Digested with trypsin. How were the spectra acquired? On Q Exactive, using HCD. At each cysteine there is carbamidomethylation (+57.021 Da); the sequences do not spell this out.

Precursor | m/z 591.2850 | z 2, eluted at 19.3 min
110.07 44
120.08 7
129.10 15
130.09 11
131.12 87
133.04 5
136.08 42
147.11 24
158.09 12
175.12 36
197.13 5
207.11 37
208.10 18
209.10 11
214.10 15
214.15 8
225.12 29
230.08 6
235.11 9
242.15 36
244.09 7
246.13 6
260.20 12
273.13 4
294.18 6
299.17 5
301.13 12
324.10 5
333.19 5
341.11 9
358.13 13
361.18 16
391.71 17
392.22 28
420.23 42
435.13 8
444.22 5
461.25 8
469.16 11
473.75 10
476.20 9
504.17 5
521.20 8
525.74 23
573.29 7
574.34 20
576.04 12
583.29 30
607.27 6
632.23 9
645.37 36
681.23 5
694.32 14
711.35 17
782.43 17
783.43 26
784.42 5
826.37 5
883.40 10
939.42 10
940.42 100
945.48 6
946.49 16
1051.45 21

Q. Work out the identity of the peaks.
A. 129.10 y1-H2O, 130.09 y1-NH3, 133.04 C(cam) immonium, 136.08 Y immonium, 147.11 y1, 214.15 a2, 225.12 b2-NH3, 230.08 int GGD, 242.15 b2, 260.20 y2, 299.17 b3, 358.13 int QGGD, 420.23 y3, 525.74 y9-H2O^2+, 583.29 y4, 694.32 y5-NH3, 711.35 y5, 826.37 y6, 883.40 y7, 940.42 y8, 1051.45 y9-NH3

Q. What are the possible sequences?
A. LQGGDQYCLK
Chance of being right: 99%

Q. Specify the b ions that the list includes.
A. b2 and b3.

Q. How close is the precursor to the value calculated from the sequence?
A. With a calculated m/z of 591.2846, the error comes to +0.7 ppm.

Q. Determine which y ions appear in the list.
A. y1, y2, y3, y4, y5, y6, y7 and y8.